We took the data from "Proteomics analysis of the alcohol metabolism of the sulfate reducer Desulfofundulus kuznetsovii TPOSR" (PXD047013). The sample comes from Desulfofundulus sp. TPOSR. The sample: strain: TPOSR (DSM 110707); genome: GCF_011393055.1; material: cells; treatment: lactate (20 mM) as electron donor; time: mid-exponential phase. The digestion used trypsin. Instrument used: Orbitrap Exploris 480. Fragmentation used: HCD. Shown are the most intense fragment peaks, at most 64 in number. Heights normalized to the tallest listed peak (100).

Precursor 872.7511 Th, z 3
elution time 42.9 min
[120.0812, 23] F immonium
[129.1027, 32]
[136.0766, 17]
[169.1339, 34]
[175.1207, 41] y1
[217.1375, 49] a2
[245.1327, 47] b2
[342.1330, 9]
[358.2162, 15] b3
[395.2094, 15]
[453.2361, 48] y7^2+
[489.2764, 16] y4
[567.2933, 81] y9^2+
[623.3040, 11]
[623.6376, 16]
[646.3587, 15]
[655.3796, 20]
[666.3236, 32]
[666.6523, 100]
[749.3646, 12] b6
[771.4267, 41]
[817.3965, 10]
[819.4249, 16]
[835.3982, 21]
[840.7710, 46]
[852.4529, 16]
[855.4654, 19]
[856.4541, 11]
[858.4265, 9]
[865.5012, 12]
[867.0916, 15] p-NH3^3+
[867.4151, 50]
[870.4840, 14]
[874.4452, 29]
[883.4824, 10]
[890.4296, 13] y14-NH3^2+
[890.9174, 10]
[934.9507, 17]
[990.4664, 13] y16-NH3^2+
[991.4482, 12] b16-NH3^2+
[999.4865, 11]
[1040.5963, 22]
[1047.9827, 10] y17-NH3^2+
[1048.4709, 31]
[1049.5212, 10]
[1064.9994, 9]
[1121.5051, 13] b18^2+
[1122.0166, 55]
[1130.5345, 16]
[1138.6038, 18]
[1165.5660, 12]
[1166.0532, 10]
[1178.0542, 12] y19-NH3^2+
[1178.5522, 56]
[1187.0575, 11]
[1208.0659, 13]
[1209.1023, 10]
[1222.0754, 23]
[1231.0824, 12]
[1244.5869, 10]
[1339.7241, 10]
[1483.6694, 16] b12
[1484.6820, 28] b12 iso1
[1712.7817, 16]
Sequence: LMLFDEAFNRMDIDRMENSLR (highly likely, 90%)
Molecular formula: C111H178N32O35S3; Calculated monoisotopic mass: 2615.2294 Da; Intensity explained: 32%; Backbone bonds with an ion: 8 of 20; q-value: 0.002; Protein match: Uncharacterized protein YPO0396 (SAMN02745219_02383, A0A1M6INZ1)